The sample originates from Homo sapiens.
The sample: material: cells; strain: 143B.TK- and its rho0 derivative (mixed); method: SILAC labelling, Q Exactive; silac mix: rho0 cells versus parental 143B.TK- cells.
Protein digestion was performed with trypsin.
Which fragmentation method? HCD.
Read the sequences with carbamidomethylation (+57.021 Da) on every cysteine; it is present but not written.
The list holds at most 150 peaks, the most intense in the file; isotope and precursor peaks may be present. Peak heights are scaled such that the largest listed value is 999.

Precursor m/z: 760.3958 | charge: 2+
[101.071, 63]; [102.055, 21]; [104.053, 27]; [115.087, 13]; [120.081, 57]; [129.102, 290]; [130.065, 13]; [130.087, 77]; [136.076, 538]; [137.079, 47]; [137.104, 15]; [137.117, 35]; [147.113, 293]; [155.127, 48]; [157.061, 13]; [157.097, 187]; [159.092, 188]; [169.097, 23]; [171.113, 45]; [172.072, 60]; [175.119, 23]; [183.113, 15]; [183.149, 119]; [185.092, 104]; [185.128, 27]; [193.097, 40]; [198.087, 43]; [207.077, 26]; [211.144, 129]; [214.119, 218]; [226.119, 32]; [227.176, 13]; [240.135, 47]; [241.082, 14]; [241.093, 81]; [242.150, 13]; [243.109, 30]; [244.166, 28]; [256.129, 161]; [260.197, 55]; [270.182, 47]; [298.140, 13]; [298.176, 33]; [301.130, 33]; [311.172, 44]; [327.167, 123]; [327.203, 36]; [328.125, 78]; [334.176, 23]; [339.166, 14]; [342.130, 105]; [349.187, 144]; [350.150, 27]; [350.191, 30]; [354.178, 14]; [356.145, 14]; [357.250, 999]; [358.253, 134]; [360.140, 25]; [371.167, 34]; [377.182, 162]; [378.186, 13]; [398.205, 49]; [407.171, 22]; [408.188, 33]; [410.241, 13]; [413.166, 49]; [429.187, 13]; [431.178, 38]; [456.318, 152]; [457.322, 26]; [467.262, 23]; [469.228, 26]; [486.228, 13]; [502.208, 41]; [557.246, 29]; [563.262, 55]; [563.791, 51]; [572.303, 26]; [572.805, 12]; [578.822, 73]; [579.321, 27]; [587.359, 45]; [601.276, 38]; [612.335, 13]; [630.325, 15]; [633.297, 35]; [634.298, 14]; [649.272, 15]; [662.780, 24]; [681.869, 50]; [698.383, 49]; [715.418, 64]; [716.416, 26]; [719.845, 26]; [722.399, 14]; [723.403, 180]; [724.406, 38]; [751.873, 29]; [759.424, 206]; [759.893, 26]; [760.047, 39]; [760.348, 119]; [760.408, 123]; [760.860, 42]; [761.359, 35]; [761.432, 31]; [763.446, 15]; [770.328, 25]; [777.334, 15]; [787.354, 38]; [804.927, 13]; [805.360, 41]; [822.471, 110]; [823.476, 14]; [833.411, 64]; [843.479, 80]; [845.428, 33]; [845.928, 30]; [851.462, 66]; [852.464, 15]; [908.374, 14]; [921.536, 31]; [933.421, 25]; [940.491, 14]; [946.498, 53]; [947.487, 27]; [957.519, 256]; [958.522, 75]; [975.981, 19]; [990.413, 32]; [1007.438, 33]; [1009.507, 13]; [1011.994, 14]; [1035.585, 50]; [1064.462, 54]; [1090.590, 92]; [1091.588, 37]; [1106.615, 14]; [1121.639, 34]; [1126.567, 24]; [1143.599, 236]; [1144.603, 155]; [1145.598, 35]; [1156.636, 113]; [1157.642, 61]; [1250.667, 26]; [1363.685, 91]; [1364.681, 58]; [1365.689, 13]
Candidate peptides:
1. (carb)-LGYWNQQMVPIK (0.90)
Modifications: carbamylation on the N-terminus
Chemical formula: C70H106N18O18S
Cleavages seen: 11 of 11
Taxon: Homo sapiens
Order taken from the database: none
Peak assignments:
147.11,y1+
260.20,y2+
357.25,y3+
456.32,y4+
587.36,y5+
715.42,y6+
843.48,y7+
957.52,y8+
1143.60,y9+
572.30,y9++
1363.69,y11+
157.10,b1+
214.12,b2+
377.18,b3+
563.26,b4+
805.36,b6+
933.42,b7+
1064.46,b8+
130.09,y1-NH3+
940.49,y8-NH3+
1126.57,y9-NH3+
563.79,y9-NH3++
787.35,b6-H2O+
129.10,a1+
349.19,a3+
751.87,prec-NH3++
183.15,internal-PI-CO
211.14,internal-PI
243.11,internal-NQ
301.13,internal-WN
350.15,internal-YW
371.17,internal-NQQ
407.17,internal-GYW
429.19,internal-WNQ
502.21,internal-NQQM
557.25,internal-WNQQ
101.07,Imm-Q
104.05,Imm-M
136.08,Imm-Y
159.09,Imm-W
137.08,Imm-Y 13C
350.19,a3+ 13C
358.25,y3+ 13C
378.19,b3+ 13C
457.32,y4+ 13C
572.81,y9++ 13C
716.42,y6+ 13C
958.52,y8+ 13C
1144.60,y9+ 13C
1145.60,y9+ 13C2
1364.68,y11+ 13C
1365.69,y11+ 13C2